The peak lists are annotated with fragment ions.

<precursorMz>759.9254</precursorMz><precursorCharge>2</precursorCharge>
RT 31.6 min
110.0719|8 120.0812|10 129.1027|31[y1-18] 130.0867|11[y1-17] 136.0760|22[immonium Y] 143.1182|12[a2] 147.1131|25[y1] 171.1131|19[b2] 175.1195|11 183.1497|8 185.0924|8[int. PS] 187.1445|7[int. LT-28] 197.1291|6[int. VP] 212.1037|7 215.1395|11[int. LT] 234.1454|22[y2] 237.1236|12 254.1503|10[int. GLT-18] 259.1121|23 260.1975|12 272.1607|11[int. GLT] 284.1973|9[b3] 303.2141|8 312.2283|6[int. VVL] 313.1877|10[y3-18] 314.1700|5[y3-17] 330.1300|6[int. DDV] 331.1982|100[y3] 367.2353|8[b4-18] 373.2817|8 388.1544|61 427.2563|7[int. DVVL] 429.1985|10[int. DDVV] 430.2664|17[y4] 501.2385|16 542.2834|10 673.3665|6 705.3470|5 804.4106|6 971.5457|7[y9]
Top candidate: LGLTYDDVVLVPSK
ID confidence: secure
Close rivals: -
Modifications: none | Calculated mass: 1517.8341 Da | Cleavages seen: 7 of 13 | Source protein: Inosine-5'-monophosphate dehydrogenase (guaB, A0A0K2G9X3) | Position in protein: 8-21 | Neutral mass: 1517.836 Da

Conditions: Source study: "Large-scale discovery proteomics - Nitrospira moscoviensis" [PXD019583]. This one is from Nitrospira moscoviensis. Sample details: strain: M-1; genome: NZ_CP011801.1; material: cells; medium: NOB mineral salts medium with nitrite; setting: membrane bioreactor, steady state; extract: membrane protein fraction (DDM solubilised). The proteins were cleaved with trypsin. Run on Q Exactive.